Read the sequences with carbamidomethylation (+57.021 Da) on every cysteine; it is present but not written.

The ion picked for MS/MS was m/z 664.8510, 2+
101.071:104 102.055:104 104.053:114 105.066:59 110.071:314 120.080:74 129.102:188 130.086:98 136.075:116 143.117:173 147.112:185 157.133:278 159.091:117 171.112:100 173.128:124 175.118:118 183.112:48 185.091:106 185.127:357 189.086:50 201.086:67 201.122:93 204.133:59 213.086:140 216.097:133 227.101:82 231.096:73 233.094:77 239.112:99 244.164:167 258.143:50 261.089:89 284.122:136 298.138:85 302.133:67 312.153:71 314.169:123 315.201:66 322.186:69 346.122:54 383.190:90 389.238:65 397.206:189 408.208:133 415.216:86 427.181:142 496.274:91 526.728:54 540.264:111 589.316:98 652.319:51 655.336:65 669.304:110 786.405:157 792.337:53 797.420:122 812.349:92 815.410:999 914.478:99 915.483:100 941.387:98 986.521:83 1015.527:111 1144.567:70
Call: LAETVPEAELEK - firm, 99%
Modifications: none
Elemental formula: C58H97N13O22
Cleavages seen: 7 of 11
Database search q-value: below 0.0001
Protein match: 2',3'-cyclic-nucleotide 3'-phosphodiesterase (cnp, A0A671XM69)
Position in protein: 155-166
Organism: Sparus aurata
Precursor neutral mass: 1327.687 Da
Fragment assignments: {"102.055": "Imm-E", "129.102": "y1-H2O+", "130.086": "y1-NH3+", "147.112": "y1+", "157.133": "a2+", "185.127": "b2+", "258.143": "y2-H2O+", "284.122": "AET-H2O internal", "298.138": "PEA internal", "302.133": "AET internal", "314.169": "b3+", "389.238": "y3+", "397.206": "b4-H2O+", "408.208": "y7++", "415.216": "b4+", "427.181": "PEAE internal", "496.274": "b5-H2O+", "540.264": "PEAEL internal", "589.316": "y5+", "669.304": "PEAELE internal", "815.410": "y7+", "914.478": "y8+", "915.483": "y8+ iso1", "1015.527": "y9+", "1144.567": "y10+"}

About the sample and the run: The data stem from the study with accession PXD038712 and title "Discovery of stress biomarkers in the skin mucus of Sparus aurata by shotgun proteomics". The sample was sourced from Sparus aurata. Sample conditions: material: skin mucus; treatment: hypoxia. Digestion protease: trypsin. The experiment used Q Exactive as its mass spectrometer.